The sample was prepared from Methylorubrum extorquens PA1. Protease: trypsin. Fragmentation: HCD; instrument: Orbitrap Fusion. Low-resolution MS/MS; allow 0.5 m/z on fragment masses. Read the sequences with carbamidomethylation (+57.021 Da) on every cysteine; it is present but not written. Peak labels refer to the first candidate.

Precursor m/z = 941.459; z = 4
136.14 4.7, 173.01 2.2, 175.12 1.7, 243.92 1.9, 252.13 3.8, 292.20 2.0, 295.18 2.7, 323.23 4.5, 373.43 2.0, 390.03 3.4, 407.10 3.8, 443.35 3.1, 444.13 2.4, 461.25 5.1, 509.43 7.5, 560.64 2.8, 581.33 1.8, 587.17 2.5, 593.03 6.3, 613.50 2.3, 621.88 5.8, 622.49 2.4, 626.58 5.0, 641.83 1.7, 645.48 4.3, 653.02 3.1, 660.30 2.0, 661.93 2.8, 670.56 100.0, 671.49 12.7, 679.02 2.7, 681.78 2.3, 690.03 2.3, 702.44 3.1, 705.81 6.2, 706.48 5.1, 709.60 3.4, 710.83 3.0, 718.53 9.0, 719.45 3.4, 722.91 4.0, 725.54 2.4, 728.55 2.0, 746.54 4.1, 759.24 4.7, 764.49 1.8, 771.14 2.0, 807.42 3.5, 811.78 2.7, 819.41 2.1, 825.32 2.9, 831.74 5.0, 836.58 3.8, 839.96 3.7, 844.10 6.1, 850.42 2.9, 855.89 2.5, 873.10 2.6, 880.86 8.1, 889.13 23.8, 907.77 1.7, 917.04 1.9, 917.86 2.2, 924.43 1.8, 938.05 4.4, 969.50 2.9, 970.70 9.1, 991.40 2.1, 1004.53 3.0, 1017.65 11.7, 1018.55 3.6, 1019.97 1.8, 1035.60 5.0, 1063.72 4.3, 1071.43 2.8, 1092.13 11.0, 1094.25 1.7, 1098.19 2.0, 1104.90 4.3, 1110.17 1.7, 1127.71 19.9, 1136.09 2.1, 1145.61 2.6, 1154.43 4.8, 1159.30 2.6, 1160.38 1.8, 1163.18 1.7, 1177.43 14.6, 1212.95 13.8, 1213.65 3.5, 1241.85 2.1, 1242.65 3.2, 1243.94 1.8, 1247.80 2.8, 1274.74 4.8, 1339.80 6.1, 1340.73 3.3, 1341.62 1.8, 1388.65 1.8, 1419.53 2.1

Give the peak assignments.
y4 = 461.25, y6 = 645.48, y9 = 1017.65, y11 = 1145.61, y12 = 1242.65, y13 = 1339.80, y13^2+ = 670.56, b7 = 850.42, b13^2+ = 718.53, b16^2+ = 889.13, b17^2+ = 970.70, b19^2+ = 1092.13, b21^2+ = 1177.43, y4-18 = 443.35, b20^2+ or y11-18 = 1127.71, b22^2+ or y23-18^2+ = 1212.95, imm(Y) = 136.14, y13 13C = 1340.73

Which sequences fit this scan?
VITHENRPATSDNPEDYQDAVAPPGAPFQALATNR (99%)

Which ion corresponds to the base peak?
The peak at m/z 670.56 is y13^2+: the last 13 residues (PPGAPFQALATNR), charge 2+.

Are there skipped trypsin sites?
It has none.